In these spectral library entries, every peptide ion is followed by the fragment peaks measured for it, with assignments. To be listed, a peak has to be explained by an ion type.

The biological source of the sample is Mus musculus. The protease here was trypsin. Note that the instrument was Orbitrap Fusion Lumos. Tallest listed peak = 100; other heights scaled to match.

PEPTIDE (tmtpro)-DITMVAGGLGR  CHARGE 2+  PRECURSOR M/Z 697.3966
104.053	6	imm(M)
112.088	9	imm(R-NH3)
158.093	13	y1-NH3
175.120	33	y1
215.116	14	y2-NH3
228.136	3	int. VAG
232.141	5	y2
299.173	4	int. AGGL
305.216	10	cleaved tag
328.203	4	y3-NH3
332.166	4	int. TMV
385.220	3	y4-NH3
402.248	5	y4
403.204	3	int. TMVA
420.243	36	b1
442.244	5	y5-NH3
459.271	14	y5
505.330	3	a2
513.281	7	y6-NH3
530.307	16	y6
533.326	12	b2
616.368	6	b3-H2O
629.376	11	y7
634.375	23	b3
737.417	7	a4
747.401	7	b4-H2O
760.418	12	y8
765.416	36	b4
861.463	18	y9
864.488	17	b5
935.522	7	b6
956.537	4	y10-H2O
974.549	100	y10
992.546	6	b7
1049.567	14	b8
Match confidence: 0.99

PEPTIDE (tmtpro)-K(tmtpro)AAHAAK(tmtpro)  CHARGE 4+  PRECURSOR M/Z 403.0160
110.072	100	imm(H)
115.087	5	int. AA-CO
143.082	1	int. AA
181.109	2	int. AH-CO
209.105	4	int. AH
261.683	1	y2^2+
280.140	2	int. AAH
305.217	8	cleaved tag
339.556	3	b4^3+
365.732	1	y4^2+
369.264	9	b1^2+
404.783	30	b2^2+
440.301	67	b3^2+
451.322	21	y1
508.828	7	b4^2+
522.359	23	y2
544.347	3	b5^2+
593.397	13	y3
730.458	1	y4
Match confidence: 0.99

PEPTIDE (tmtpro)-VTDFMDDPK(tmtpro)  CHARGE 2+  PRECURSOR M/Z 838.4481
120.081	5	imm(F)
305.216	22	cleaved tag
362.104	1	int. MDD
364.154	2	int. TDF
376.290	14	a1
404.285	24	b1
451.322	17	y1
505.332	7	b2
509.172	1	int. DFMD
548.375	100	y2
620.360	27	b3
645.386	2	y3-H2O
663.403	9	y3
739.434	4	a4
767.429	13	b4
778.428	4	y4
898.466	6	b5
909.472	3	y5
1013.497	12	b6
1056.542	4	y6
1110.511	2	b7-H2O
1128.523	27	b7
1171.561	1	y7
1272.605	2	y8
Match confidence: 0.99